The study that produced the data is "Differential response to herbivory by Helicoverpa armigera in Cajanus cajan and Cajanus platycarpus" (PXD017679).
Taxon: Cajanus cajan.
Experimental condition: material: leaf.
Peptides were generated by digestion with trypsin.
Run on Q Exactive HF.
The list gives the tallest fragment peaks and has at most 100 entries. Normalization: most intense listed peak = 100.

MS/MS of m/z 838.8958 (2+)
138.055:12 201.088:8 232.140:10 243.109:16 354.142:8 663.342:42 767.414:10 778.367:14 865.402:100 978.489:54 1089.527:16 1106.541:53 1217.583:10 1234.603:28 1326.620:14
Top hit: AENQQQISDSSGSIGR (confidence 99%)
Mods: none | Calculated mass: 1675.7762 Da | Mass error: +0.5 ppm | Matched intensity: 89% | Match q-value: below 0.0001 | Source protein: Exocyst complex component 5 (KK1_034914, A0A151RM29) | Organism: Cajanus cajan | Neutral mass: 1675.777 Da | Order taken from the database: A1-E2, N3-Q4, S10-I14, G15-R16
Labelled peaks:
201.088	b2
232.140	y2
243.109	NQ internal
663.342	y7
778.367	y8
865.402	y9
978.489	y10
1089.527	y11-NH3
1106.541	y11
1217.583	y12-NH3
1234.603	y12